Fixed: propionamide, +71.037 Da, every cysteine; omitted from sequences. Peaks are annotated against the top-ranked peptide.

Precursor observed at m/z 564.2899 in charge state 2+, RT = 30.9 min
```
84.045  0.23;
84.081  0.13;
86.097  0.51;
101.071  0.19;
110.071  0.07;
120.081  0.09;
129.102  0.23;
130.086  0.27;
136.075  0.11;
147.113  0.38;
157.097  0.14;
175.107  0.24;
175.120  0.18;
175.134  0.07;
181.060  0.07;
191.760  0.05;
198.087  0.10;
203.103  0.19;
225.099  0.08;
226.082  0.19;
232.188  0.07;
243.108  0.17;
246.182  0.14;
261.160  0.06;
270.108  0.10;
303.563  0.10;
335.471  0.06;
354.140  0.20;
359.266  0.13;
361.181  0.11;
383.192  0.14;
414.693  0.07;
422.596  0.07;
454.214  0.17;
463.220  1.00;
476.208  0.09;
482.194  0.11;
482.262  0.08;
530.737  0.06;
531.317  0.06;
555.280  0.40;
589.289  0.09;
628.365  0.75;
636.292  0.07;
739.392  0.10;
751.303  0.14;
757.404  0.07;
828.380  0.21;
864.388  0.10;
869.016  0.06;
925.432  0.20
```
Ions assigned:
84.045  immonium E-H2O
84.081  immonium K-NH3
86.097  immonium L/I
101.071  a1
129.102  y1-H2O
130.086  y1-NH3
147.113  y1
225.099  b2-H2O
226.082  b2-NH3
243.108  b2
246.182  y2
270.108  internal PGD
354.140  b3-NH3
359.266  y3
383.192  internal PGDL
482.194  b4-H2O
482.262  internal PGDLV
531.317  y5
555.280  parent-H2O++
628.365  y6
739.392  y7-H2O
751.303  b7-H2O
757.404  y7
864.388  b8-H2O
Peptide call: QNQEPGDLVK (confidence 0.99)
Explained intensity: 56%
Bonds covered: 7 of 9
Residues the ladder does not order: Q1-N2, G6-D7

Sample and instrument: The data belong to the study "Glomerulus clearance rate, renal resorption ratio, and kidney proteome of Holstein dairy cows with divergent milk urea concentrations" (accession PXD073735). In terms of species, the sample is from Bos taurus. Recorded for this sample: strain: German Holstein; material: kidney cortex and medulla; medium: total mixed ration, 15% crude protein. Proteins were cut into peptides with trypsin. Source instrument: Q Exactive HF.